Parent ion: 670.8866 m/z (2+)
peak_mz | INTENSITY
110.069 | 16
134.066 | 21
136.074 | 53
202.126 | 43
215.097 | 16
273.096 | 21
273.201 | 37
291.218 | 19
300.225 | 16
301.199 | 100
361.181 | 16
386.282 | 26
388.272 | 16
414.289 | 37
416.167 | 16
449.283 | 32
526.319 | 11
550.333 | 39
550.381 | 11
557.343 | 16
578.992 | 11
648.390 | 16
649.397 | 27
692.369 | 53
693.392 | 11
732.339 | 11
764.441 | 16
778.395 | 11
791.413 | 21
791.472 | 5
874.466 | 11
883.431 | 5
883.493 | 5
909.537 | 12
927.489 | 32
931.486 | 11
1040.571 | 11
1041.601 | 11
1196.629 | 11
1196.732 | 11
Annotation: 291.218 = y1; 449.283 = y3; 550.333 = y4; 649.397 = y5; 764.441 = y6; 927.489 = y7; 1040.571 = y8; 301.199 = b2; 414.289 = b3; 692.369 = b5; 874.466 = b7-H2O; 273.201 = a2; 386.282 = a3; 136.074 = immonium Y
Candidate: [iTRAQ4plex]-GVIYDVTTGK[iTRAQ4plex] (confidence 99%)
Chemical formula: C55[13C]6H101N13[15N]2O18 | Calculated mass: 1339.7591 Da | Error: -0.3 ppm | Explained intensity: 57% | Observed mass: 1339.759 Da

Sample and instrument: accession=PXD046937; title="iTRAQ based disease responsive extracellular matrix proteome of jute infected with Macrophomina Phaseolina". Organism of origin: Corchorus olitorius. Sample conditions: run type: fraction series; material: seedling extracellular matrix; extract: CaCl2-extracted cell wall proteins; itraq mix: uninfected control (114), Macrophomina phaseolina infected 24 h (115), 48 h (116), 96 h (117); fraction: SCX fraction 1. The proteins had been digested by trypsin. Mass spectrometer used: TripleTOF 6600.